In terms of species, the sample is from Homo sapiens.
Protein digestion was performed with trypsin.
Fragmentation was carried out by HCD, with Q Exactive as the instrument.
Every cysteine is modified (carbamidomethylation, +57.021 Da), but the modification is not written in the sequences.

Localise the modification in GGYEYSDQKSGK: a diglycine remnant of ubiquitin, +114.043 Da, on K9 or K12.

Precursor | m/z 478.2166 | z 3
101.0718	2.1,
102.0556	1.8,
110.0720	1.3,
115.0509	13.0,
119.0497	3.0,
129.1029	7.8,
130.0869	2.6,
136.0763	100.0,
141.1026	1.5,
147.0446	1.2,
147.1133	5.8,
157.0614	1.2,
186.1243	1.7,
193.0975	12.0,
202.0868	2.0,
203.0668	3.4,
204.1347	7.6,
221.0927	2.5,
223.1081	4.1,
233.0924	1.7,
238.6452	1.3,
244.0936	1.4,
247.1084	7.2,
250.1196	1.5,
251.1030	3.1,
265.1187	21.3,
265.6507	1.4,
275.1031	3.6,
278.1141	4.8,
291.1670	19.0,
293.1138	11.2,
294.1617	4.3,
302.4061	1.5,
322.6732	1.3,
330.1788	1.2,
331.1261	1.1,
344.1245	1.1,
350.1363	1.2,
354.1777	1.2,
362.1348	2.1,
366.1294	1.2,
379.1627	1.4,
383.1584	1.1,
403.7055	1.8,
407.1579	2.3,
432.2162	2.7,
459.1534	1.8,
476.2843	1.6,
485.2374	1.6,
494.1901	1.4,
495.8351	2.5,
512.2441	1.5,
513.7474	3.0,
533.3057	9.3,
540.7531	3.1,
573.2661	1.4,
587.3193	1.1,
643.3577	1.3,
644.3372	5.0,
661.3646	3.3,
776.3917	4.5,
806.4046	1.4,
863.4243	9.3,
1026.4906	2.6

The modification is assigned to K9: GGYEYSDQK(+114.04)SGK. There is a fit between y1 at 147.1133, y2 at 204.1347 and y3 at 291.1670 and K9, and none between y1 at 147.1133, y2 at 204.1347 and y3 at 291.1670 and K12.

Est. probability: 0.99
Peaks accounted for: 101.07 imm. Q, 102.06 imm. E, 115.05 b2, 129.10 y1-18, 130.09 y1-17, 136.08 imm. Y, 147.11 y1, 186.12 y2-18, 193.10 internal GY-28, 203.07 internal SD, 204.13 y2, 221.09 internal GY, 223.11 internal YS-28, 233.09 internal YS-18, 244.09 internal DQ, 250.12 a3, 251.10 internal YS, 265.12 internal YE-28, 275.10 internal YE-18, 278.11 b3, 291.17 y3, 293.11 internal YE, 322.67 y5-17^2, 330.18 internal K(+114.04)S, 331.13 internal SDQ, 350.14 internal GYE, 366.13 internal YSD, 379.16 a4, 407.16 b4, 432.22 y7^2, 494.19 internal YSDQ, 513.75 y8^2, 533.31 y4, 573.27 internal SDQK(+114.04), 643.36 y5-18, 644.34 y5-17, 661.36 y5, 776.39 y6, 863.42 y7, 1026.49 y8